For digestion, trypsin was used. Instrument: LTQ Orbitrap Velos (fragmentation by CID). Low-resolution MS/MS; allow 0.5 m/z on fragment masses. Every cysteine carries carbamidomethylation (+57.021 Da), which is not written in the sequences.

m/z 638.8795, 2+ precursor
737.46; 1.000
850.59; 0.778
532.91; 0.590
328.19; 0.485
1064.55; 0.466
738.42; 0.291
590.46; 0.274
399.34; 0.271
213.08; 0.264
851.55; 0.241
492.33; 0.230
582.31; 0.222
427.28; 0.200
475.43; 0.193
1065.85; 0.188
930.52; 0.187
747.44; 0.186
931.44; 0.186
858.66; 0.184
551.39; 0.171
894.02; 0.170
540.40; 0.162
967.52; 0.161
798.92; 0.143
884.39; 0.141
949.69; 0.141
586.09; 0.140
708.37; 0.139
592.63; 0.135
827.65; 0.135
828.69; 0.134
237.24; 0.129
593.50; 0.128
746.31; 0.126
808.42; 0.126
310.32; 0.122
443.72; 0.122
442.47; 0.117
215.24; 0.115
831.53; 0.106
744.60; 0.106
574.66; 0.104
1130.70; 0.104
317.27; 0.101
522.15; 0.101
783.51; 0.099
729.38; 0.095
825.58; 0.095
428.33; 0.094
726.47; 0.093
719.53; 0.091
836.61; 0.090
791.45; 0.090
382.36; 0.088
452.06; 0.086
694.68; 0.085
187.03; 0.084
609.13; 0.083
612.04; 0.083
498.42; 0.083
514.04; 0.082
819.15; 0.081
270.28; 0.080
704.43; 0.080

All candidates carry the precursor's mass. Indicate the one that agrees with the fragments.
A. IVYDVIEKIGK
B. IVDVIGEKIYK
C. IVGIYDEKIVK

B
Matching the b and y ions to the spectrum gives 8 for A, 16 for B and 7 for C.

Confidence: high, 99%
Marked peaks: 213.08 b2, 310.32 y2 or b3-18, 328.19 b3, 399.34 a4, 427.28 b4, 475.43 y8^2 or b9-18^2, 532.91 y9^2, 540.40 b5, 551.39 y4, 708.37 b7-18, 726.47 b7, 737.46 y6, 738.42 y6 13C, 836.61 b8-18, 850.59 y7, 851.55 y7 13C, 949.69 y8 or b9-18, 967.52 b9, 1064.55 y9, 1130.70 b10